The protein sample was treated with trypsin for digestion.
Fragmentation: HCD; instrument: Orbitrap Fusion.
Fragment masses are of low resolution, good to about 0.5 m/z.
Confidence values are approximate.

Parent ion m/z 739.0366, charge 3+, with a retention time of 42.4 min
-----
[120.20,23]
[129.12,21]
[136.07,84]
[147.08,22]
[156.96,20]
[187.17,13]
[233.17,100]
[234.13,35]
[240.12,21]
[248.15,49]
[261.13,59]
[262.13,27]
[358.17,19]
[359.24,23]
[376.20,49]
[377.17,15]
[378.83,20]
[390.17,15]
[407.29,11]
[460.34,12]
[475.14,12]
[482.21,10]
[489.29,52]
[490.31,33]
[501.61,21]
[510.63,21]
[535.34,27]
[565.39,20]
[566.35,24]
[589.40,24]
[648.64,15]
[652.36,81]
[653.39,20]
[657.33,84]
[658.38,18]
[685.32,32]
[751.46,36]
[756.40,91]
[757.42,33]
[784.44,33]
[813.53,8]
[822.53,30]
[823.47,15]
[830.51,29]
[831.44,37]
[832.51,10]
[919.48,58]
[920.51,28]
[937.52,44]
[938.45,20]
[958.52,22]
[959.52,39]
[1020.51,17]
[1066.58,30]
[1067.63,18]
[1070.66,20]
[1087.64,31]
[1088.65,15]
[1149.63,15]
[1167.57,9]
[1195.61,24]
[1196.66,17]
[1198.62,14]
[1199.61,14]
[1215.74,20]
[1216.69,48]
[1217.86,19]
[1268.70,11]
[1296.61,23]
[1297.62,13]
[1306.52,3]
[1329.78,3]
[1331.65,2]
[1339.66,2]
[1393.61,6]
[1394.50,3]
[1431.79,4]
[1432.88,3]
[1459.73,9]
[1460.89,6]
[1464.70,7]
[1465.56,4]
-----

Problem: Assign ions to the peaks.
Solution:
147.08  y1 +K
565.39  y4 +YVR
652.36  y5 +S
751.46  y6 +V
376.20  y6(2+)
822.53  y7 +A
937.52  y8 +D
1066.58  y9 +E
1195.61  y10 +E
1296.61  y11 +T
1459.73  y12 +Y
657.33  b7
756.40  b8 +V
378.83  b8(2+)
919.48  b9 +Y
460.34  b9(2+)
1020.51  b10 +T
510.63  b10(2+)
1149.63  b11 +E
1393.61  b13 +ED
1464.70  b14 +A
589.40  y10-18(2+)
566.35  b11-18(2+)
129.12  a1 or y1-18
136.07  immonium Y
653.39  y5 isotope
658.38  b7 isotope
757.42  b8 isotope
823.47  y7 isotope
938.45  y8 isotope
1067.63  y9 isotope
1196.66  y10 isotope
1297.62  y11 isotope
1394.50  b13 isotope
1460.89  y12 isotope
1465.56  b14 isotope

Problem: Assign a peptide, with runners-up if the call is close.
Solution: RGGVSAEVYTEEDAVSYVRK (confidence 0.99)

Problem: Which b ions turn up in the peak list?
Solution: b7, b8, b9, b10, b11, b13 and b14.

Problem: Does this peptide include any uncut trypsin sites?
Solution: Missed cleavage count: 2; located after R1 and R19.

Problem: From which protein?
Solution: cAMP-dependent protein kinase type I-beta regulatory subunit (Prkar1b, P12849), residues 97 to 116.

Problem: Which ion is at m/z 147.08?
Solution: The peak at m/z 147.08 is y1: the last residue (K), charge 1+.